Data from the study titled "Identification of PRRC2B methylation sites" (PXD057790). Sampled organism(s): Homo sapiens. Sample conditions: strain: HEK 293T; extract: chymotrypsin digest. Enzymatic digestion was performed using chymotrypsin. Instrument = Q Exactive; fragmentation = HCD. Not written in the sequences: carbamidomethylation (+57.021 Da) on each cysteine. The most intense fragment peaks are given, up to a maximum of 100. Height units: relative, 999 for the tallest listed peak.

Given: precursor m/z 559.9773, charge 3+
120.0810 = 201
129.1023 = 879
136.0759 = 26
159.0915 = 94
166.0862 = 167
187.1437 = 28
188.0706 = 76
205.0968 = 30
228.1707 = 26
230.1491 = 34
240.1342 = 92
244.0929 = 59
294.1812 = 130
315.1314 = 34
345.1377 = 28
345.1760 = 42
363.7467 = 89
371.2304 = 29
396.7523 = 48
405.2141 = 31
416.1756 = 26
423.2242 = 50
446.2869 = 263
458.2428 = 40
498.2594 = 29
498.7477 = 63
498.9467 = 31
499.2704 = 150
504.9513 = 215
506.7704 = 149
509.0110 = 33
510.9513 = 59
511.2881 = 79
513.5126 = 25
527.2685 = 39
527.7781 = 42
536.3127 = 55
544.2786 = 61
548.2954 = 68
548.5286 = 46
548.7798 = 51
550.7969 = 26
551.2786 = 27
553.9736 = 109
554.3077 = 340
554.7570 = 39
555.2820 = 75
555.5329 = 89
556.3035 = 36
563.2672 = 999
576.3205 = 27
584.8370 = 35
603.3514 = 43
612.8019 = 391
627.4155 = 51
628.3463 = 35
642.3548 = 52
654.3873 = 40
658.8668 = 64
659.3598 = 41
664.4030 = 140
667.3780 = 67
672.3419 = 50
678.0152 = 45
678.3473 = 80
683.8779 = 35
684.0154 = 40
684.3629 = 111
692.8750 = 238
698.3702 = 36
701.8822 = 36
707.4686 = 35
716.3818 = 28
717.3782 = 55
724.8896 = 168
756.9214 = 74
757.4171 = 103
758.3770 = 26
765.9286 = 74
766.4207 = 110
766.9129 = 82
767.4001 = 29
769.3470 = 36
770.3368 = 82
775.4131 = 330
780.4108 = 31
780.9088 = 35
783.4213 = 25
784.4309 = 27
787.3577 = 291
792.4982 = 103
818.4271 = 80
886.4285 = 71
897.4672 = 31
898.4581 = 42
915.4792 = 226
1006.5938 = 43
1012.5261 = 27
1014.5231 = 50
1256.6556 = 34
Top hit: KTDQAQDVKKIEKF [0.99]
PTMs: none
Molecular formula: C74H124N20O24
Calculated mass: 1676.9097 Da
Mass error: +0.2 ppm
Matched intensity: 39%
Cleavages seen: 13 of 13
Taxon: Homo sapiens
Interpreted peaks: [(120.0810, "imm. F"), (166.0862, "y1"), (230.1491, "b2"), (294.1812, "y2"), (315.1314, "int(DQA)"), (345.1377, "int(TDQ)"), (345.1760, "b3"), (371.2304, "int(KIE)"), (396.7523, "y6^2"), (405.2141, "y3-H2O"), (416.1756, "int(TDQA)"), (423.2242, "y3"), (446.2869, "y7^2"), (536.3127, "y4"), (544.2786, "b5"), (553.9736, "precursor-H2O^3"), (554.3077, "precursor-NH3^3"), (603.3514, "y10^2"), (658.8668, "y11-NH3^2"), (664.4030, "y5"), (667.3780, "y11^2"), (684.3629, "b12-NH3^2"), (692.8750, "b12^2"), (716.3818, "y12-NH3^2"), (724.8896, "y12^2"), (756.9214, "b13^2"), (757.4171, "b13^2 isotope"), (769.3470, "b7-H2O"), (770.3368, "b7-NH3"), (775.4131, "y13^2"), (787.3577, "b7"), (792.4982, "y6"), (886.4285, "b8"), (1006.5938, "y8"), (1014.5231, "b9")]